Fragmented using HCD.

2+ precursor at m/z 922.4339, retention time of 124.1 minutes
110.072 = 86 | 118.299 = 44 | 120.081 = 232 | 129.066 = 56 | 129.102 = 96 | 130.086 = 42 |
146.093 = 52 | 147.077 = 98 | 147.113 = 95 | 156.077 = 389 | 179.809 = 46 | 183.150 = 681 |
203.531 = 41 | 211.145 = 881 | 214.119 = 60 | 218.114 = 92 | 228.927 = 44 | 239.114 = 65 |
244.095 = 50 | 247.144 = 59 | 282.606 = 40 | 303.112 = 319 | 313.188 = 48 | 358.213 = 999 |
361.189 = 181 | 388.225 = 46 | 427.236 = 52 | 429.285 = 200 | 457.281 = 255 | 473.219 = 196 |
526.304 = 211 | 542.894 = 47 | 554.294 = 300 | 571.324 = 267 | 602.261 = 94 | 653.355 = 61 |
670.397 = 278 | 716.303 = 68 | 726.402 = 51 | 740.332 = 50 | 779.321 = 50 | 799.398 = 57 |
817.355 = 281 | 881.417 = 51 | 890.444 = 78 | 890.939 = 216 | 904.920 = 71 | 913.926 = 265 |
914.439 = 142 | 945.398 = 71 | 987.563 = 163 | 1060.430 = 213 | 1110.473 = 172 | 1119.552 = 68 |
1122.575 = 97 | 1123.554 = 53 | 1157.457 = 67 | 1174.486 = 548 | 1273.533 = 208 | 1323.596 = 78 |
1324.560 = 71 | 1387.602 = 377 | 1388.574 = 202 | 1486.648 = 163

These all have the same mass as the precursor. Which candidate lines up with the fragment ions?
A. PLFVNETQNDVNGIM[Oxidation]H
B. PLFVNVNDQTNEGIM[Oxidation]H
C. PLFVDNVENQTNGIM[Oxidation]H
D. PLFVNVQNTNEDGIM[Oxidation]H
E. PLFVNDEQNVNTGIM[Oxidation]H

B, namely PLFVNVNDQTNEGIM[Oxidation]H. Matched b and y ions by option: 11 for A, 17 for B, 9 for C, 13 for D and 11 for E.

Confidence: 0.99
What each peak is:
| m/z | ion |
|---|---|
| 110.072 | Imm-H |
| 120.081 | Imm-F |
| 156.077 | y1 |
| 183.150 | a2 |
| 211.145 | b2 |
| 214.119 | internal VN |
| 239.114 | y2-CH4SO |
| 244.095 | internal DQ |
| 247.144 | internal FV |
| 303.112 | y2 |
| 313.188 | internal VNV |
| 358.213 | b3 |
| 361.189 | internal FVN |
| 429.285 | a4 |
| 457.281 | b4 |
| 473.219 | y4 |
| 554.294 | b5-NH3 |
| 571.324 | b5 |
| 602.261 | y5 |
| 670.397 | b6 |
| 716.303 | y6 |
| 817.355 | y7 |
| 881.417 | y8-CH4SO |
| 913.926 | precursor-NH3++ |
| 945.398 | y8 |
| 1060.430 | y9 |
| 1157.457 | y10-NH3 |
| 1174.486 | y10 |
| 1273.533 | y11 |
| 1323.596 | y12-CH4SO |
| 1387.602 | y12 |
| 1486.648 | y13 |